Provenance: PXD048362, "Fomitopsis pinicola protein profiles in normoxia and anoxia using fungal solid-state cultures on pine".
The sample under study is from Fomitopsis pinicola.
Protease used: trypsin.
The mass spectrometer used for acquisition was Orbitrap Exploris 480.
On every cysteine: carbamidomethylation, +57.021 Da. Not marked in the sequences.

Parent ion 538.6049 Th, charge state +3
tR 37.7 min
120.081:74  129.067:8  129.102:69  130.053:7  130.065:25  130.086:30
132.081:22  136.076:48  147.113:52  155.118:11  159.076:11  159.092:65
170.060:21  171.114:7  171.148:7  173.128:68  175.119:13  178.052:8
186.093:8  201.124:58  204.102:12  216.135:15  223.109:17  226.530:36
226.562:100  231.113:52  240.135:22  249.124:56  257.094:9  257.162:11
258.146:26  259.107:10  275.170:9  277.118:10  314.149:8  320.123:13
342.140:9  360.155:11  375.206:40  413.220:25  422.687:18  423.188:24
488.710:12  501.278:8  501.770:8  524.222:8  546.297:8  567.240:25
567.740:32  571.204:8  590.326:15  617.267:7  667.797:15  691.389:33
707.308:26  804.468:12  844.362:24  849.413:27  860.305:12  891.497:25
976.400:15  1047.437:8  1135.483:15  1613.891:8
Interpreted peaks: 129.102 [y1-18] | 130.086 [y1-17] | 136.076 [imm. Y] | 147.113 [y1] | 159.092 [imm. W] | 375.206 [y3] | 501.278 [y9-18^2] | 501.770 [y9-17^2] | 524.222 [b4] | 590.326 [y5] | 691.389 [y6] | 804.468 [y7] | 891.497 [y8]
Sequence: WSSYAQSLTSKPMK, probability 0.99
Modified residues: none; Precursor error: +0.6 ppm; Cleavages seen: 7 of 13; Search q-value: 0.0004; Protein: 5-methyltetrahydropteroyltriglutamate--homocysteine S-methyltransferase (FOMPIDRAFT_1022298, S8EFF6); Neutral mass: 1612.793 Da; Residues the ladder does not order: W1-Y4, A5-Q6, S10-K11, P12-M13